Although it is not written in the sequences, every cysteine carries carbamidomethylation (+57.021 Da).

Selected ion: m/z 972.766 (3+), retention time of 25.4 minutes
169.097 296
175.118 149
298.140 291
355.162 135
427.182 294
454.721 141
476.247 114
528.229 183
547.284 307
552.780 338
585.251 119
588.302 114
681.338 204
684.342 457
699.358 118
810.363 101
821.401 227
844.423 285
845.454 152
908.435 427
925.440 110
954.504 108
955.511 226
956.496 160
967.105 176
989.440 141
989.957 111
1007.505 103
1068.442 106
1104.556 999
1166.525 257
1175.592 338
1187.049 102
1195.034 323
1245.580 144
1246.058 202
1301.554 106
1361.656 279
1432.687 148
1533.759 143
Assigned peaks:
169.10 → b2
175.12 → y1
298.14 → b3
355.16 → internal PQE
427.18 → b4
454.72 → y8^2
476.25 → y4
528.23 → b5
547.28 → y5
552.78 → y10^2
585.25 → b6
588.30 → y11^2
681.34 → y13^2
684.34 → y6
810.36 → b8
821.40 → y7
908.44 → y8
989.44 → y19^2
1007.51 → y9
1068.44 → b10
1104.56 → y10
1166.53 → y22^2
1175.59 → y11
1195.03 → y23^2
1301.55 → y25-NH3^2
1361.66 → y13
1432.69 → y14
Plausible peptides:
1) PAEETGPQEEEGETAGEAPVSHHAATER [99%]
Elemental formula: C119H182N36O50
Bond coverage: 19 of 27
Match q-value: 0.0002
Source protein: Spectrin beta chain, erythrocytic (SPTB, P11277)
Organism: Homo sapiens
Measured neutral mass: 2915.276 Da
Order not fixed by the main ion series: P1-A2, P7-Q8, E11-T14, G16-E17, A25-E27

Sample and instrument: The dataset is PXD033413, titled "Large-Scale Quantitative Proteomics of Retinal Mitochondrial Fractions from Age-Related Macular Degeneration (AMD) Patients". Organism: Homo sapiens. Recorded for this sample: material: retinal pigment epithelium, organelle-enriched fraction; clinical group: early AMD (Minnesota Grading System stage 2). Proteolysis was carried out with trypsin. The instrument used was Orbitrap Fusion Lumos.